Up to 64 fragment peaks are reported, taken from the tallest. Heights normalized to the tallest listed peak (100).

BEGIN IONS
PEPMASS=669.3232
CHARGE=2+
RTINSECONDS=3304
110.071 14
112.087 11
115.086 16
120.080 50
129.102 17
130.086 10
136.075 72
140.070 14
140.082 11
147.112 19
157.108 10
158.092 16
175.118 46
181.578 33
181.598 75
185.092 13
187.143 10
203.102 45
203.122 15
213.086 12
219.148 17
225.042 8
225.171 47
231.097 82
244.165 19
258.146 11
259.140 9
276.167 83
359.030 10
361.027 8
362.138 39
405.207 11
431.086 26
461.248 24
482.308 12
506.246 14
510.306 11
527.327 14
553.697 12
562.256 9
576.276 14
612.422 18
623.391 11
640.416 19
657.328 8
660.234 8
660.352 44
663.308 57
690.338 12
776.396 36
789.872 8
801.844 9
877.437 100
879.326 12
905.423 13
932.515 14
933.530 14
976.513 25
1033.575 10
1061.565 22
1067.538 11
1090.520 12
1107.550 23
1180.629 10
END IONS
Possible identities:
  TEMVTISDASQR 0.99
Modifications: none; Calculated mass: 1336.6293 Da; Precursor error: +1.9 ppm; Share of listed intensity explained: 38%; Backbone bonds with an ion: 8 of 11; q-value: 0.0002; Taxon: Homo sapiens; Precursor neutral mass: 1336.632 Da; Residues the ladder does not order: T1-E2, A9-Q11
Fragment assignments:
R-NH3 immonium 112.087
y1-H2O 157.108
y1-NH3 158.092
y1 175.118
a2 203.102
b2-H2O 213.086
b2 231.097
b3 362.138
y4 461.248
b5 562.256
y5 576.276
b6-H2O 657.328
y6 663.308
y7 776.396
y8 877.437
y9 976.513
y10-NH3 1090.520
y10 1107.550

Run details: Source species: Homo sapiens. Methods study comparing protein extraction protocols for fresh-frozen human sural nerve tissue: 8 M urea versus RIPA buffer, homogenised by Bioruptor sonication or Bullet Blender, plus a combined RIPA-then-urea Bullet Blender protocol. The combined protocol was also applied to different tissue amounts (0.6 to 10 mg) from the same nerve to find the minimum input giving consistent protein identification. The sample: material: sural nerve tissue, fresh frozen; extract: RIPA buffer then 8 M urea, Bullet Blender; dose: 10000 µg tissue. Peptides were generated by digestion with trypsin. Instrument and fragmentation method: Orbitrap Eclipse, HCD.